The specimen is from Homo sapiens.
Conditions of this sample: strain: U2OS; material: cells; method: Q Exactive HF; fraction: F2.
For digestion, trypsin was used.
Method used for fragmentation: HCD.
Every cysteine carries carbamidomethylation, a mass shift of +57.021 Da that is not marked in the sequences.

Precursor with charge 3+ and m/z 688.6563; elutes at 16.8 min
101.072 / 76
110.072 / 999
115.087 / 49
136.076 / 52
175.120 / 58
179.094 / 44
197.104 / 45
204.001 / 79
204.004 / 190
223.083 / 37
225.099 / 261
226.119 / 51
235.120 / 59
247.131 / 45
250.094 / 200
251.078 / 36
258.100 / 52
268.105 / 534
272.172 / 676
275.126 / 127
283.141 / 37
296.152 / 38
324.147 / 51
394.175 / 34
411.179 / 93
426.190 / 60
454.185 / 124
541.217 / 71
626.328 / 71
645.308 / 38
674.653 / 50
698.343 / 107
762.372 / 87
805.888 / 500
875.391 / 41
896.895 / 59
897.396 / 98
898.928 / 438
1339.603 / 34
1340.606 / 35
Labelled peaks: y_1+ +R (175.12), y_2+ +P (272.17), y_5+ +PQE (626.33), y_13++ (698.34), y_14++ +Q (762.37), y_15++ +S (805.89), y_16++ +W (898.93), y_17+++ +H (645.31), b_2+ +[+43.0058]-SH (268.11), b_3+ +W (454.19), b_4+ +S (541.22), b_16++ (896.90), b_2-H2O+ (250.09), a_3+ (426.19), SH-CO internal (197.10), SH internal (225.10), PQ internal (226.12), HW-CO internal (296.15), HW internal (324.15), HWS internal (411.18), Imm-Q (101.07), Imm-H (110.07), b_16++ isotope (897.40)
Candidate: [+43.0058]-SHWSQGSSSHASRPQEPR
Posterior probability: 90%
Modifications: carbamylation on the N-terminus
Monoisotopic mass: 2062.9318 Da
Mass error: +7.4 ppm
Cleavages seen: 8 of 17
Organism: Homo sapiens
Measured neutral mass: 2062.947 Da